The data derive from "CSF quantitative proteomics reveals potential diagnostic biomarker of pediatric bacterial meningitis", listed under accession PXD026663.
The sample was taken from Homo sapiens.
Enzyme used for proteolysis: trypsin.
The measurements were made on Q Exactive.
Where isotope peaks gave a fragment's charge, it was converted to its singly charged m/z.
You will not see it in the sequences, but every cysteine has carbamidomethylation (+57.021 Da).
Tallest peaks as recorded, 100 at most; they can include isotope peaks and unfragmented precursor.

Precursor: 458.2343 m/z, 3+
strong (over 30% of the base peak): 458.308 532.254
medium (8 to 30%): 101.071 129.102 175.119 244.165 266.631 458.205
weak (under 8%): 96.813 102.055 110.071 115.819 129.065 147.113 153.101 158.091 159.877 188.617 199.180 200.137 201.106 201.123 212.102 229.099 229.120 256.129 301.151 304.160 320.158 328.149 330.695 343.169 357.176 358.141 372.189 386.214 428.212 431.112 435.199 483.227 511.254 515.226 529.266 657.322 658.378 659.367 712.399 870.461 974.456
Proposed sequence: VEQATQAIPMER - 0.99
Theoretical neutral mass: 1371.6816 Da | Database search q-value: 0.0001 | Precursor neutral mass: 1371.681 Da
Peak labels: 532.25 is y4, 175.12 is y1, 266.63 is y4²⁺, 101.07 is imm Q, 435.20 is y3, 201.11 is internal PM-CO, 515.23 is y4-NH3, 301.15 is internal QAT, 511.25 is b5-H2O, 657.32 is b6, 428.21 is b4, 201.12 is a2, 372.19 is internal ATQA, 304.16 is y2, 357.18 is b3, 102.06 is imm E, 229.10 is internal PM, 229.12 is b2, 529.27 is b5, 158.09 is y1-NH3, 358.14 is internal PME